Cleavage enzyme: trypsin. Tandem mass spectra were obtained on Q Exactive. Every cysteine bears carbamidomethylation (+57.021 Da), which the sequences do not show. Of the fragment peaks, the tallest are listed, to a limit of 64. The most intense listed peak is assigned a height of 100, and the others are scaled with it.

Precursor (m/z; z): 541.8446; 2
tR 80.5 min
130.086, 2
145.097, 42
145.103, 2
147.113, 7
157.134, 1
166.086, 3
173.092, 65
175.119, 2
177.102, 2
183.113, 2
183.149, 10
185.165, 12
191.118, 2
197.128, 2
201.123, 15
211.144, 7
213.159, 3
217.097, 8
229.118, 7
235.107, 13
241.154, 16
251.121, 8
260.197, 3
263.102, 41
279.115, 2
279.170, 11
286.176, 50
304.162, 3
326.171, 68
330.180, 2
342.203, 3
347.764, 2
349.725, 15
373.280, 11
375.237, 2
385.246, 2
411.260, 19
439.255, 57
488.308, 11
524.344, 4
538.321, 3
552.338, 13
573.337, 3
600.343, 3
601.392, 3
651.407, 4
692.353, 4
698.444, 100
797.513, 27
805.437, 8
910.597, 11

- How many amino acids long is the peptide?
  Residue count: 10.

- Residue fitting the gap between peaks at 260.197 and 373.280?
  Gap of 113.083 observed, consistent with residue mass 113.084 for leucine or isoleucine (L/I).

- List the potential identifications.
  TALVPLDLIK
Chance of being right: 99%

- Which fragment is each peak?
  y6+ at 698.444; PLD internal at 326.171; b2+ at 173.092; PLDL internal at 439.255; b3+ at 286.176; a2+ at 145.097; y7+ at 797.513; LD-CO internal at 201.123; y6++ at 349.725; PLDLI internal at 552.338; LV-CO internal at 185.165; y3+ at 373.280; y4+ at 488.308; y8+ at 910.597; PL-CO internal at 183.149; y1+ at 147.113; PL internal at 211.144; LD internal at 229.118; y5+ at 601.392; y2+ at 260.197; LDL internal at 342.203; LV internal at 213.159; y1-NH3+ at 130.086; b4+ at 385.246; VP internal at 197.128

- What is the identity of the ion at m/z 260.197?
  The ion y2+ accounts for m/z 260.197: the last 2 residues (IK), charge 1+.

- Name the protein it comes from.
  Solute carrier family 25 member 3 (Slc25a3, G5E902), residues 77 to 86.

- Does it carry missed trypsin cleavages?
  It has none.

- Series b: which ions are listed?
  b2, b3 and b4.